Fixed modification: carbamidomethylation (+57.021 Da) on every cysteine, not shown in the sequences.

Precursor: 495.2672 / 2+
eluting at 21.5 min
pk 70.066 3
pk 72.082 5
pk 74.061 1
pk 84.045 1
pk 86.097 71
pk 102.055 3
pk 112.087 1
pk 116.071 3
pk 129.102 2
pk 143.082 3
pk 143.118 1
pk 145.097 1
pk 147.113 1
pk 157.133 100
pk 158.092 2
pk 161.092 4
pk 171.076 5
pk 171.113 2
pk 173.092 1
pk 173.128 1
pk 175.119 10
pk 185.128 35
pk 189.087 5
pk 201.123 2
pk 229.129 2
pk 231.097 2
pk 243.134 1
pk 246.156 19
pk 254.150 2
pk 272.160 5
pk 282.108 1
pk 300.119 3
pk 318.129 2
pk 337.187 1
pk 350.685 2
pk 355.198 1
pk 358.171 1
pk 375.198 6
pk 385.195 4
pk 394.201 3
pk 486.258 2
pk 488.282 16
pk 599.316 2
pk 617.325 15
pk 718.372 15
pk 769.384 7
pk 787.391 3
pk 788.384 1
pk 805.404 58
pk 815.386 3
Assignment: ALSTELEAR (99%)
Mods: none; Molecular formula: C41H72N12O16; Precursor mass error: +0.9 ppm; Bonds covered: 7 of 8; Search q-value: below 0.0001; Protein: Hpt domain-containing protein (CCNA_01278, A0A0H3C6Y4); Protein's organism: Caulobacter vibrioides; Observed mass: 988.520 Da; Residues the ladder does not order: A1-L2
Matched peaks: imm. T 74.061, imm. E-H2O 84.045, imm. L/I 86.097, imm. E 102.055, imm. R-NH3 112.087, a2 157.133, y1-NH3 158.092, internal-ST-CO 161.092, internal-ST-H2O 171.076, internal-LS-CO 173.128, y1 175.119, b2 185.128, internal-ST 189.087, internal-LS 201.123, y2-NH3 229.129, internal-TE 231.097, internal-EL 243.134, y2 246.156, b3-H2O 254.150, b3 272.160, internal-STE-H2O 300.119, internal-STE 318.129, y6-H2O 2+ 350.685, b4-H2O 355.198, y3-NH3 358.171, y3 375.198, y7-H2O 2+ 394.201, p-H2O 2+ 486.258, y4 488.282, y5-H2O 599.316, y5 617.325, y6 718.372, y7-H2O 787.391, y7-NH3 788.384, y7 805.404

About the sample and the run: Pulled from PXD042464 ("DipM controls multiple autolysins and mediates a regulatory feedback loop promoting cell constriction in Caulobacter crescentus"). Biological source: Caulobacter vibrioides. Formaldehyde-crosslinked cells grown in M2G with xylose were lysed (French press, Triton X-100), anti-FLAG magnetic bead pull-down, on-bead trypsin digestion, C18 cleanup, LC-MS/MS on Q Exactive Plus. The sample: strain: NA1000 derivative; material: cells; extract: anti-FLAG co-immunoprecipitation after formaldehyde crosslinking. Digestion protease: trypsin. Note that the data were acquired on Q Exactive Plus with HCD fragmentation.